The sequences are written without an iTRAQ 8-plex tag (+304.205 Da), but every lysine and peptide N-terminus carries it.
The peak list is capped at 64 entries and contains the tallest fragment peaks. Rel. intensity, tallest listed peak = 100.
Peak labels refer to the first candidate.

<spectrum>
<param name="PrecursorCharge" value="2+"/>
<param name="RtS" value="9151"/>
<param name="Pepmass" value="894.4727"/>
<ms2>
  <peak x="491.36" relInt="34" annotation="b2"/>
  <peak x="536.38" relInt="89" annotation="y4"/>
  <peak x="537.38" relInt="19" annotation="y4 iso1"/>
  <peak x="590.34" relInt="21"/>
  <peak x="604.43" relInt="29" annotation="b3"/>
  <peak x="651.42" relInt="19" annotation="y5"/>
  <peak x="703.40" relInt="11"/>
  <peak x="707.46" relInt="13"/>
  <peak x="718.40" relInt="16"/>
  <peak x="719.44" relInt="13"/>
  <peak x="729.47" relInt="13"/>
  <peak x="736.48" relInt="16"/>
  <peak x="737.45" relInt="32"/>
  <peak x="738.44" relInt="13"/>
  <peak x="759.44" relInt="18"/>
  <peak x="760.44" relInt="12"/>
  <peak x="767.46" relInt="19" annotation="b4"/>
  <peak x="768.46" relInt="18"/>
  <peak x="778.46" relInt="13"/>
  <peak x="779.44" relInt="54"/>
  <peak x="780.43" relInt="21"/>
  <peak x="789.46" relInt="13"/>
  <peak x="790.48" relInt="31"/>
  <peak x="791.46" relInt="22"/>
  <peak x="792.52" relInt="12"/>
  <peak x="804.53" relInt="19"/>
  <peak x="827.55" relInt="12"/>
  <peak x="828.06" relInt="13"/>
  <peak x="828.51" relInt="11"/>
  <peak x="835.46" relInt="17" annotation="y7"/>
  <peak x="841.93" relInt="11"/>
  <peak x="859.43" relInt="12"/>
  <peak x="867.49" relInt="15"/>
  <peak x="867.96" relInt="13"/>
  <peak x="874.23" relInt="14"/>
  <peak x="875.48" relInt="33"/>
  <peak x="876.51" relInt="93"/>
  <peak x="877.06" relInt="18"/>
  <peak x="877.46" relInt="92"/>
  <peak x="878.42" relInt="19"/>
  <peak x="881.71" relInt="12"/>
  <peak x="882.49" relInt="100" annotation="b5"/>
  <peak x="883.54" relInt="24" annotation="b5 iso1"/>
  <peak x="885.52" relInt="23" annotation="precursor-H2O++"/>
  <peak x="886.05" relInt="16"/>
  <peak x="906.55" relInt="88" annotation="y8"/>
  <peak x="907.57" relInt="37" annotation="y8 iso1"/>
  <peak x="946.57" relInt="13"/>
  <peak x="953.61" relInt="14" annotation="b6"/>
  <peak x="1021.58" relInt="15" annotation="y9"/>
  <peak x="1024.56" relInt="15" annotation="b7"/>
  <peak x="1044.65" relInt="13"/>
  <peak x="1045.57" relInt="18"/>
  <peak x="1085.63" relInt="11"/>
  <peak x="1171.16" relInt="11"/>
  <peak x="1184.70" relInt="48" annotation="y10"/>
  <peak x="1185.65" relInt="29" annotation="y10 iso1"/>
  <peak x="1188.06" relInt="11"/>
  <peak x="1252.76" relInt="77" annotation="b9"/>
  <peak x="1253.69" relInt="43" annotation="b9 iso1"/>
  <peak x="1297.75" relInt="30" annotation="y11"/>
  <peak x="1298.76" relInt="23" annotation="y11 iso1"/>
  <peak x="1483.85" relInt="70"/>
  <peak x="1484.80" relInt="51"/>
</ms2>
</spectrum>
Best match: GEIYDAAIDLFTR
Probability correct: 99%
Other possibilities: none close
Calculated monoisotopic mass: 1786.9408 Da
Intensity explained: 45%
Backbone bonds with an ion: 8 of 12
Neutral mass: 1786.931 Da

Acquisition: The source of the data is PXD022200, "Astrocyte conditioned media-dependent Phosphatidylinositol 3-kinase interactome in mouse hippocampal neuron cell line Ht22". This sample is of Mus musculus origin. The study asks which proteins bind neuronal PI3K in response to astrocyte-secreted signals. Peptides were produced with trypsin as the protease. Peptides were fragmented with CID and the spectra were recorded on Orbitrap Fusion. Expect fragment mass errors of up to 0.5 m/z.